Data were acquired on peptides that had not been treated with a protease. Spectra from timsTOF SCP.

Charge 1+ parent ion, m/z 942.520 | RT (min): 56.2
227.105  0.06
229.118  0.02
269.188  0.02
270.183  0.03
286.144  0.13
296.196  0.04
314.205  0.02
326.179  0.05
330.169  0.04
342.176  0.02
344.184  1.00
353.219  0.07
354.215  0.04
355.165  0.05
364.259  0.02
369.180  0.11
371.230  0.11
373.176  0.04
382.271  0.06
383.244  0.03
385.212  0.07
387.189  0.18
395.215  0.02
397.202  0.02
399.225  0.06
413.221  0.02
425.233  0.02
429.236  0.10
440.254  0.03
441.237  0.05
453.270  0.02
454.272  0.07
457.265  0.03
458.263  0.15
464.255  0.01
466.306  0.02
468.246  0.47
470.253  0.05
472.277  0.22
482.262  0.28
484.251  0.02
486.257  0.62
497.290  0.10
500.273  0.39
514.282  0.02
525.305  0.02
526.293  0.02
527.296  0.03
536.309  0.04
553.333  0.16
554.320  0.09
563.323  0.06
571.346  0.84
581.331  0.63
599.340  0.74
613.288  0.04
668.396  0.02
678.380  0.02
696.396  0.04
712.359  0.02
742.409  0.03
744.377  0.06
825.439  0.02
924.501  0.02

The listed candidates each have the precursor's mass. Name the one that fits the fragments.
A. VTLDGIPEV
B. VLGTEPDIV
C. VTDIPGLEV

The answer is A. Matches among the b and y ions: 10 for A, 5 for B and 6 for C.

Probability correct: 99%
Annotated peaks:
  227.105 int. PE
  229.118 y2-H2O
  286.144 int. LDG
  314.205 b3
  330.169 int. TLD
  344.184 y3
  387.189 int. TLDG
  399.225 int. LDGI
  429.236 b4
  457.265 y4
  458.263 a5
  468.246 b5-H2O
  486.257 b5
  514.282 y5
  571.346 a6
  581.331 b6-H2O
  599.340 b6
  668.396 a7
  678.380 b7-H2O
  696.396 b7
  742.409 y7
  825.439 b8
  924.501 p-H2O